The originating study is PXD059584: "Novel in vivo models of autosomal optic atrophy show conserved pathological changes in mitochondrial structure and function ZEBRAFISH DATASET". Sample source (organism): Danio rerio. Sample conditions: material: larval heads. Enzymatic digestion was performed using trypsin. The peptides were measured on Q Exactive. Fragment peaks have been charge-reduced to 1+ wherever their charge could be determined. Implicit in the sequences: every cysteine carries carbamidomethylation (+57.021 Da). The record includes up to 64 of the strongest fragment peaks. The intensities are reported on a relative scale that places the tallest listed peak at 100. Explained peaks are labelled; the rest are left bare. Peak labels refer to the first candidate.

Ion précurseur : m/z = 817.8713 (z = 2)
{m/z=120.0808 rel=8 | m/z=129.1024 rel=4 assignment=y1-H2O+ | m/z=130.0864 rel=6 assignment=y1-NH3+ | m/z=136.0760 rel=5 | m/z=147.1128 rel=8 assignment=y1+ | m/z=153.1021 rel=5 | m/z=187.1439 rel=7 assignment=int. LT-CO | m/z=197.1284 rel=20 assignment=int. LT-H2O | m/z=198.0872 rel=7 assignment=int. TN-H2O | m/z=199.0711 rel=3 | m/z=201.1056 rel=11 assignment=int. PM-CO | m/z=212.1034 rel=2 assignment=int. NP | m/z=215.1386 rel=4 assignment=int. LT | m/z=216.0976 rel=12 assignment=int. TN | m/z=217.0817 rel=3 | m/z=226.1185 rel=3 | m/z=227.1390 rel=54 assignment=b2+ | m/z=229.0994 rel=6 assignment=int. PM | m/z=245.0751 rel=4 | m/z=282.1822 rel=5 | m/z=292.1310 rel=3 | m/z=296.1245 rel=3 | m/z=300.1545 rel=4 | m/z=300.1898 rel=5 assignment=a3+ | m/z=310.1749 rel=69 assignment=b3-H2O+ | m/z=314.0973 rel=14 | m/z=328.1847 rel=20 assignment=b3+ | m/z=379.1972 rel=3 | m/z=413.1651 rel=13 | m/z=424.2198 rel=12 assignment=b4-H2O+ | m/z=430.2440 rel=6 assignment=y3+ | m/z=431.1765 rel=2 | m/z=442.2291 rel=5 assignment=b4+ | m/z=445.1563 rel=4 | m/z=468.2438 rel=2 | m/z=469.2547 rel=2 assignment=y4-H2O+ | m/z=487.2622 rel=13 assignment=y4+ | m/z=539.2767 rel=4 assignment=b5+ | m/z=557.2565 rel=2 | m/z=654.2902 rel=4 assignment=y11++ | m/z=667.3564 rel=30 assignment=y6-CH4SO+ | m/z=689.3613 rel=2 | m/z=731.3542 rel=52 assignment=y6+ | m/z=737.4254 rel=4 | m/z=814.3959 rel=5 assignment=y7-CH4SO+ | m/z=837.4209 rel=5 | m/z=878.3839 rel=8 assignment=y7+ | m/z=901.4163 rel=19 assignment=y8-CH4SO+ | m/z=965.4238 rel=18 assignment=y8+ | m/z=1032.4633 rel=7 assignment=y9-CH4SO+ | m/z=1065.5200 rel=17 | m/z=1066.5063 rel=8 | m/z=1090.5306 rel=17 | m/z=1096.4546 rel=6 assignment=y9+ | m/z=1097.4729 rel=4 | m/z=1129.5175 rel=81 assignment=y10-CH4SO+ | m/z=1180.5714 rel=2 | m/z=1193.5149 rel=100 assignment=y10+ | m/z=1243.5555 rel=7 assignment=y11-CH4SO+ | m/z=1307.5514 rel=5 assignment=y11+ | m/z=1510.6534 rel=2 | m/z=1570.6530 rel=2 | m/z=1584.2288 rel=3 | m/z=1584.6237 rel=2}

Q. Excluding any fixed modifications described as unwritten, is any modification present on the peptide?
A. Yes - acetylation on the N-terminus, oxidation on M8 and oxidation on M10.

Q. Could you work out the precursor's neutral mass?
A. 1633.728 Da; that is (m/z − 1.00728) times 2.

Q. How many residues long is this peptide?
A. A total of 14 residues.

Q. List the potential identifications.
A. [Acetyl]-ALTNPMSM[Oxidation]PM[Oxidation]GPWK (0.99)

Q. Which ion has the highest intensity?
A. m/z 1193.5149 represents y10+, namely the last 10 residues (PMSMPMGPWK), charge 1+.

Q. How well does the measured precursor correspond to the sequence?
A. By calculation the m/z is 817.8724, which means an error of -1.4 ppm.

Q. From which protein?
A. Crystallin, beta A1b (cryba1b, Q6DGY4), residues 2 to 15.